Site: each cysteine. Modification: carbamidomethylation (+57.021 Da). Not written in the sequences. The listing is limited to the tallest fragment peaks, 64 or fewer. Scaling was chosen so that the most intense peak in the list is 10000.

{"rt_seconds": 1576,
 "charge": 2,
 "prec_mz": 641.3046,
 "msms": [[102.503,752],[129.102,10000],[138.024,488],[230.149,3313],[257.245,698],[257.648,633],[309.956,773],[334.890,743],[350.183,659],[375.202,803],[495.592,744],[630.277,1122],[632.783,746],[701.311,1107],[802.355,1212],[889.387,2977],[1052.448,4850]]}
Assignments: [(630.277, "y5"), (701.311, "y6 +A"), (802.355, "y7 +T"), (889.387, "y8 +S"), (1052.448, "y9 +Y"), (230.149, "b2 +TK"), (375.202, "b3-H2O"), (632.783, "precursor-NH3²⁺")]
Best match: TKYSTAGTHCR (prob. 0.99)
Modifications: only the fixed ones
Theoretical neutral mass: 1280.5932 Da
Precursor error: +1.2 ppm
Bonds covered: 5 of 10
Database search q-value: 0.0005
Protein: Phosphatase (upxB, Q88P10)
Residues: 241-251
Taxon: Pseudomonas putida
Order not shown by the fragments: T1-K2, G7-R11

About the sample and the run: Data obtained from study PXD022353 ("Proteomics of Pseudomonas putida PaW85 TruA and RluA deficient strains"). Sample species: Pseudomonas putida KT2440. Proteins were cut into peptides with trypsin. Analysis was carried out on LTQ Orbitrap XL.